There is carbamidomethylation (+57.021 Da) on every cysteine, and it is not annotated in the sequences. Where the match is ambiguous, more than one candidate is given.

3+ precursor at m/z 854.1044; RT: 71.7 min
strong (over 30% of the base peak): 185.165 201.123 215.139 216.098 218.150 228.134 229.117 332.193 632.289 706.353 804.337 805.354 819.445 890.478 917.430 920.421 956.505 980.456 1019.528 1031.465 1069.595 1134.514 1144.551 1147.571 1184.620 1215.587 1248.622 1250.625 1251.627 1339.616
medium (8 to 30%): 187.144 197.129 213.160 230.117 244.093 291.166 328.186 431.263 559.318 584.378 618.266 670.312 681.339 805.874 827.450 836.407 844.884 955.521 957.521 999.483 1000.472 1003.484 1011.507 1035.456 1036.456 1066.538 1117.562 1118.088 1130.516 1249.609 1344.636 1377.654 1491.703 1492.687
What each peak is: 218.150 (y2 +AK) | 332.193 (y3 +N) | 431.263 (y4 +V) | 559.318 (y5 +Q) | 706.353 (y6 +M[Oxidation]) | 819.445 (y7 +L) | 890.478 (y8 +A) | 1019.528 (y9 +E) | 1147.571 (y10 +Q) | 1248.622 (y11 +T) | 1491.703 (y13 +DQ) | 584.378 (b5) | 827.450 (b7 +EN) | 956.505 (b8 +E) | 1069.595 (b9 +L) | 1184.620 (b10 +D) | 201.123 (y2-NH3) | 955.521 (y9-CH4SO) | 980.456 (y17-NH3^2)
Plausible peptides:
1. KIQTIENELDQTQEALM[Oxidation]QVNAK 99%
Chemical formula: C107H182N30O40S
Monoisotopic mass: 2559.2850 Da
Cleavages seen: 15 of 21
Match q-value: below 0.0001
Measured neutral mass: 2559.291 Da

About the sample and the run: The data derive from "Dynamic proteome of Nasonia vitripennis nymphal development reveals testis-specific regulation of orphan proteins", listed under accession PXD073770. This one is from Nasonia vitripennis. The protein sample was treated with trypsin for digestion. Instrument used: Q Exactive HF.